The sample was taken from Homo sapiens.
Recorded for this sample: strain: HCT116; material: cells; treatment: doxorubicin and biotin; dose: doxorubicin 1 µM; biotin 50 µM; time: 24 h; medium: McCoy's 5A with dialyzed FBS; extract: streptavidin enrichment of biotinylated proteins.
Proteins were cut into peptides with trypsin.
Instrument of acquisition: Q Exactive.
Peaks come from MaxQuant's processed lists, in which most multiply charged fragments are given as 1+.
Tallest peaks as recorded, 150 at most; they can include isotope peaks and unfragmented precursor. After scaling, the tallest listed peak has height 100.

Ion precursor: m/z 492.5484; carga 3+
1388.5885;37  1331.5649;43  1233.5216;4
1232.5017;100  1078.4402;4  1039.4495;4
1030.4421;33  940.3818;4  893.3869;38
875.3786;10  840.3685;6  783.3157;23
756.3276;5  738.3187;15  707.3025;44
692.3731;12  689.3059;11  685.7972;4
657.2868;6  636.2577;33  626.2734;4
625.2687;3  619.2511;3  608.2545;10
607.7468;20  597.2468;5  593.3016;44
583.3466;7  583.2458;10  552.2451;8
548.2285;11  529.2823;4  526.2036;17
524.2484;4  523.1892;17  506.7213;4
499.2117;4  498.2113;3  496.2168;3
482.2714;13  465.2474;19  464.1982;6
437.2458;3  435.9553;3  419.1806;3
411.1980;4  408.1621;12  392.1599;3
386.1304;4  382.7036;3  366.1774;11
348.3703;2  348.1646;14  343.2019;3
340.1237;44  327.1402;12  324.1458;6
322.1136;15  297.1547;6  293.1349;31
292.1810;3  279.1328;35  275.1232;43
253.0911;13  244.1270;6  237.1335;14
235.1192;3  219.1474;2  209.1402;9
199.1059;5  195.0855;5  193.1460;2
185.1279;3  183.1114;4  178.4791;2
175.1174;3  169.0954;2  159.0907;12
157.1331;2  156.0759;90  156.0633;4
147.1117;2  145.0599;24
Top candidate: SGVSDHWALDDHH
Est. probability: 0.99
Other contenders: none
Modifications: none | Protein: Methylcrotonoyl-CoA carboxylase beta chain, mitochondrial (MCCC2, Q9HCC0) | Location: 270-282 | Taxon: Homo sapiens | Precursor neutral mass: 1474.623 Da | Peptide ends: one end was not made by the enzyme | Stretches of unproven order: S4-D5
Peak annotations: 145.0599 = b2, 156.0759 = y1, 157.1331 = internal AL-CO, 159.0907 = imm(W), 185.1279 = internal AL, 244.1270 = b3, 253.0911 = y4-H2O^2, 275.1232 = y2-H2O, 293.1349 = y2, 322.1136 = internal SDH-H2O, 324.1458 = internal HW, 340.1237 = internal SDH, 408.1621 = y3, 506.7213 = y8-H2O^2, 523.1892 = y4, 526.2036 = internal SDHW, 583.2458 = b6, 607.7468 = y10-H2O^2, 657.2868 = y11-H2O^2, 685.7972 = y12-H2O^2, 689.3059 = y6-H2O, 707.3025 = y6, 738.3187 = parent^2, 840.3685 = b8, 875.3786 = y7-H2O, 893.3869 = y7, 1030.4421 = y8, 1232.5017 = y10, 1331.5649 = y11, 1388.5885 = y12